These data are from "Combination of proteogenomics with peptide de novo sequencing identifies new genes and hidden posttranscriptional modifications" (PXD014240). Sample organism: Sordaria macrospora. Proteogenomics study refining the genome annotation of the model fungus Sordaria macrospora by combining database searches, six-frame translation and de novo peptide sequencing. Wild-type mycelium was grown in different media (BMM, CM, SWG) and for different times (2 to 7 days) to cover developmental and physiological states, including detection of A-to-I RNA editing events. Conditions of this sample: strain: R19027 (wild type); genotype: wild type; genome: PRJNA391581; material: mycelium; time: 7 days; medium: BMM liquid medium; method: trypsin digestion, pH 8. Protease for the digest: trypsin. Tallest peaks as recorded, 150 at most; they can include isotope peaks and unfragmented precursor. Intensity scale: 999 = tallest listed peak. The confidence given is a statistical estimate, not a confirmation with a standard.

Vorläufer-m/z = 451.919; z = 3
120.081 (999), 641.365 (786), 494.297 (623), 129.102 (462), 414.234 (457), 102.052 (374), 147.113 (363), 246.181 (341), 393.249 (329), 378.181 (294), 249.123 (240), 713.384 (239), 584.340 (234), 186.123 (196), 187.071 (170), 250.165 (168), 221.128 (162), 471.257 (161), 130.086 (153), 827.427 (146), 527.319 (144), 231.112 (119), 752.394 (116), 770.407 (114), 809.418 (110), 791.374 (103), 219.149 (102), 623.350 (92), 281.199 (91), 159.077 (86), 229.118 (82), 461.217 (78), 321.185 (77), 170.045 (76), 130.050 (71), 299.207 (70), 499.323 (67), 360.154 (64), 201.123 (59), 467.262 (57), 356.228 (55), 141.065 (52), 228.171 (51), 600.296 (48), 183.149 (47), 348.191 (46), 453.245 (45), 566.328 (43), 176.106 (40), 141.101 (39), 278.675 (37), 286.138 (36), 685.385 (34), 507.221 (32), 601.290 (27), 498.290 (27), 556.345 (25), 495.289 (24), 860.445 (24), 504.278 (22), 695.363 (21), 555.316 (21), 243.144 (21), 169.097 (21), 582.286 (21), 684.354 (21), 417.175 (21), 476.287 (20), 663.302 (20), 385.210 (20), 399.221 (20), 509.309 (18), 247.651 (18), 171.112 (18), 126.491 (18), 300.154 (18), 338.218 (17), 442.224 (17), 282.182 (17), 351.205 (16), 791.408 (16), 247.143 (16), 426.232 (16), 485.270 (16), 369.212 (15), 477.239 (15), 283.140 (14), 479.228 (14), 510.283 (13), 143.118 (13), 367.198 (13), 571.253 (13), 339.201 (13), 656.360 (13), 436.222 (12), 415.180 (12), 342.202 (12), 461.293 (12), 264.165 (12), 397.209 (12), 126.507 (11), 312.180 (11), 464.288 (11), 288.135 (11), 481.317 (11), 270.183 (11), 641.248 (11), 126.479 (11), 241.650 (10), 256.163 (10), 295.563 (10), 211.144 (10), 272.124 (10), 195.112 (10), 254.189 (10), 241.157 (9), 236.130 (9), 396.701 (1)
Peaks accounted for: y1 +K at 147.113, y2 +V at 246.181, y3 +F at 393.249, y4 +T at 494.297, y4^2 at 247.651, y5 +F at 641.365, y5^2 at 321.185, y6 +E at 770.407, y7 +G at 827.427, b2 +GK at 186.123, b3 +L at 299.207, b4 +D at 414.234, b5 +L at 527.319, b5^2 at 264.165, b6 +G at 584.340, b7 +E at 713.384, b8 +F at 860.445, y1-18 at 129.102, y1-17 at 130.086, y2-18 at 228.171, y4-18 at 476.287, y5-18 at 623.350, y5-18^2 at 312.180, y6-18 at 752.394, y7-18 at 809.418, b2-17 at 169.097, b3-18 at 281.199, b3-17 at 282.182, b3-18^2 at 141.101, b4-17 at 397.209, b5-18 at 509.309, b6-18 at 566.328, b7-18^2 at 348.191, a5 at 499.323, a6 at 556.345, a7 at 685.385, internal LG-28 at 143.118, internal GE-28 at 159.077, internal LG at 171.112, internal GE at 187.071, internal LD-28 at 201.123, internal FV-28 at 219.149, internal FT-28 at 221.128, internal LD at 229.118, internal FT-18 at 231.112, internal FV at 247.143, internal FT at 249.123, internal DLG at 286.138, internal LGE at 300.154, internal LDL at 342.202, internal LDLG at 399.221, internal DLGE at 415.180, F immonium at 120.081
Suggested sequence: GKLDLGEFTFVK
Estimated probability: 99%
PTMs: none | Molecular formula: C64H100N14O18 | Share of listed intensity explained: 76% | Cleavages seen: 10 of 11 | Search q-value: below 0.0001 | Protein's organism: Sordaria macrospora | Measured neutral mass: 1352.735 Da | Order taken from the database: G1-K2